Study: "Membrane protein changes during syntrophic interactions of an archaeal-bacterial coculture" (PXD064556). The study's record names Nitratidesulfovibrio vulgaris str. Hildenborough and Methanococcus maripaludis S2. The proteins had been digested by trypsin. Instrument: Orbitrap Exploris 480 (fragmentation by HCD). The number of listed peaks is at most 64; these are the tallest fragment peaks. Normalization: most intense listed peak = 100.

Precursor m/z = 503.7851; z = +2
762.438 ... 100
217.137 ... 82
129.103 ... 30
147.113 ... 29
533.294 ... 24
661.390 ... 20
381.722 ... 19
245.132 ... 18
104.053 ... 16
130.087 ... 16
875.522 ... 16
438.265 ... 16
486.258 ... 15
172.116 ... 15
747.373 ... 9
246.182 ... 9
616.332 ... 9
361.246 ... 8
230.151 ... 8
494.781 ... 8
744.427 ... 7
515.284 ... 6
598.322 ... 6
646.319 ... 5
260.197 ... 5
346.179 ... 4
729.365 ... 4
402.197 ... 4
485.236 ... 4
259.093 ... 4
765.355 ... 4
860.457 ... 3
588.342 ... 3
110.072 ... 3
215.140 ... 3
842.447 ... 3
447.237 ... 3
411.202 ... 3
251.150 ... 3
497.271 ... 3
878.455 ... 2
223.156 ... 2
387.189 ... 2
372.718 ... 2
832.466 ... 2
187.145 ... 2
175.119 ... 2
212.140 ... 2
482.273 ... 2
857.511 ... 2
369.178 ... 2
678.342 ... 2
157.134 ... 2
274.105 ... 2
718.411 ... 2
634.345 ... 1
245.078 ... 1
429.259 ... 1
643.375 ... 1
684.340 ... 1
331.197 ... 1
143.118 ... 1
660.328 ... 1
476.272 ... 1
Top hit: MITKGDTIK
How sure: high
Could also be: none close
PTMs: none
Error: +2.8 ppm
Explained intensity: 82%
Bonds covered: 8 of 8
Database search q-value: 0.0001
Order not fixed by the main ion series: none
Interpreted peaks: 104.05 [M immonium], 129.10 [y1-18], 130.09 [y1-17], 147.11 [y1], 187.15 [internal IT-28], 212.14 [internal TK-18], 215.14 [internal IT], 217.14 [a2], 230.15 [internal TK], 245.13 [b2], 260.20 [y2], 274.11 [internal GDT], 331.20 [y6(2+)], 346.18 [b3], 361.25 [y3], 372.72 [y7-18(2+)], 381.72 [y7(2+)], 387.19 [internal GDTI], 402.20 [internal TKGD], 429.26 [y8-18(2+)], 438.27 [y8(2+)], 476.27 [y4], 494.78 [precursor-18(2+)], 515.28 [y5-18], 533.29 [y5], 643.38 [y6-18], 646.32 [b6], 661.39 [y6], 729.37 [b7-18], 744.43 [y7-18], 747.37 [b7], 762.44 [y7], 832.47 [a8], 842.45 [b8-18], 857.51 [y8-18], 860.46 [b8], 875.52 [y8]